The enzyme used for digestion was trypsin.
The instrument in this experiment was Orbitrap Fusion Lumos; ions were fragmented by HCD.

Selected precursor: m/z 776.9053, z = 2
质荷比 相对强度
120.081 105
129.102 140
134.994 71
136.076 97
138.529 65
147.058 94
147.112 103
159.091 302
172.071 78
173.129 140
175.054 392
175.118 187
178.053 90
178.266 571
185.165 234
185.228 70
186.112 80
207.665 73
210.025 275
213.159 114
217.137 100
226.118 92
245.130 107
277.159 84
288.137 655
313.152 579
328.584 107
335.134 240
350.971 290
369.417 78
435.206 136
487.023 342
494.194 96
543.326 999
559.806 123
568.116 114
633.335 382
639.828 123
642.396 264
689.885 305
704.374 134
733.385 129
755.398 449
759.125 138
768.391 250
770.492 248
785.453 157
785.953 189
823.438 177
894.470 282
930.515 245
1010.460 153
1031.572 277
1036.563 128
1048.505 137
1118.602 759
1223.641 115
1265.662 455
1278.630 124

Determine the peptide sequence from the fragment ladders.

Precursor: m/z 776.9053; charge: 2+; neutral mass: 1551.796 Da.

Series: y; read from: C-terminus; start: water plus a proton (19.018):
y1 175.118: +156.100 = R
y ion 543.326: +368.208 = an unread stretch
y ion 642.396: +99.070 = V
y ion 770.492: +128.096 = K
y ion 930.515: +160.023 = C(+57.02)
y ion 1031.572: +101.057 = T
y ion 1118.602: +87.030 = S
y ion 1265.662: +147.060 = F
Delta mass, final y ion to intact peptide (MH+): 287.14 = possibly M + R, or T + W (order not shown)

b series, read from the N-terminus, beginning at a proton (1.007):
b ion 175.054: +174.047 = possibly S + S
b ion 288.137: +113.083 = L/I
b ion 435.206: +147.069 = F
b ion 1010.460: +575.254 = an unread stretch

What the steps support is <174.047>LFSTC[Carbamidomethyl]KV<368.208>R; they leave the rest open. Any L could be I.

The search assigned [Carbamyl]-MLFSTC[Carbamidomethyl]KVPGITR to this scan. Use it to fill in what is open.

The gap of 174.047 is [Carbamyl]-M, calculated 174.046.
The gap of 368.208 is PGIT, calculated 368.206.
Its calculated mass is 1551.790 Da, and the precursor gives 1551.796.

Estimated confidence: 90%
Assigned peaks: 543.326 y(5), 1118.602 y(10), 288.137 b(2), 1265.662 y(11), 175.054 b(1), 633.335 y(11)++, 689.885 y(12)++, 1031.572 y(9), 642.396 y(6), 768.391 parent-NH3++, 770.492 y(7), 930.515 y(8), 175.118 y(1), 1010.460 b(8), 435.206 b(3), 559.806 y(10)++, 120.081 immonium F, 147.058 a(1)